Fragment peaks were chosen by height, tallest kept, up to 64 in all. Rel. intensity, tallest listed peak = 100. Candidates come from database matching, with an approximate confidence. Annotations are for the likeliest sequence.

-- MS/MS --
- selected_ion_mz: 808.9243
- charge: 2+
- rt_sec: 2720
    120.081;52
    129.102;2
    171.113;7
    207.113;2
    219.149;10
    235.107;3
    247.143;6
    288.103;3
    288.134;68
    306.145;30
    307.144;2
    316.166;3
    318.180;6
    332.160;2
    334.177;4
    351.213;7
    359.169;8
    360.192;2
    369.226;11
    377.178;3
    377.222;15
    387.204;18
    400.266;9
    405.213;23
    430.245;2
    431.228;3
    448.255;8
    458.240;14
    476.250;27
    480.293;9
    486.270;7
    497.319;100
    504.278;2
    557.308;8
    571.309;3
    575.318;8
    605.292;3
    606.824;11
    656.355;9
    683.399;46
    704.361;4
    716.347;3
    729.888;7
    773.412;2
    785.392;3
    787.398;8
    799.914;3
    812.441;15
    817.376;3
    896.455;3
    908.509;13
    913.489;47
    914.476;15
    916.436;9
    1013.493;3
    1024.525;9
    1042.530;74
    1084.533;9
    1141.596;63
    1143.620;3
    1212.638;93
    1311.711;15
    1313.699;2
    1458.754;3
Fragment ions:
400.266	y3 +PRK
497.319	y4 +P
683.399	y5 +W
812.441	y6 +E
913.489	y7 +T
1042.530	y8 +E
1141.596	y9 +V
571.309	y9²⁺
1212.638	y10 +A
606.824	y10²⁺
1311.711	y11 +V
656.355	y11²⁺
729.888	y12²⁺ +F
773.412	y13²⁺ +S
306.145	b3 +ASF
405.213	b4 +V
476.250	b5 +A
575.318	b6 +V
704.361	b7 +E
129.102	y1-H2O
480.293	y4-NH3
896.455	y7-NH3
1024.525	y8-H2O
288.134	b3-H2O
387.204	b4-H2O
458.240	b5-H2O
557.308	b6-H2O
787.398	b8-H2O
916.436	b9-H2O
448.255	a5
799.914	precursor-H2O²⁺
171.113	int(VA)
207.113	int(SF-CO)
219.149	int(FV-CO)
235.107	int(SF)
247.143	int(FV)
316.166	int(SFV-H2O)
318.180	int(FVA)
334.177	int(SFV)
351.213	int(PPR)
120.081	immonium F
Peptide call: ASFVAVETEWPPRK, 0.99
Formula: C75H113N19O21
Backbone bonds with an ion: 11 of 13
From protein: Desert hedgehog protein (DHH, O43323)
Residues: 251-264
Precursor neutral mass: 1615.834 Da

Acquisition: organism=Homo sapiens. Protease used: trypsin. MS/MS fragmentation: HCD.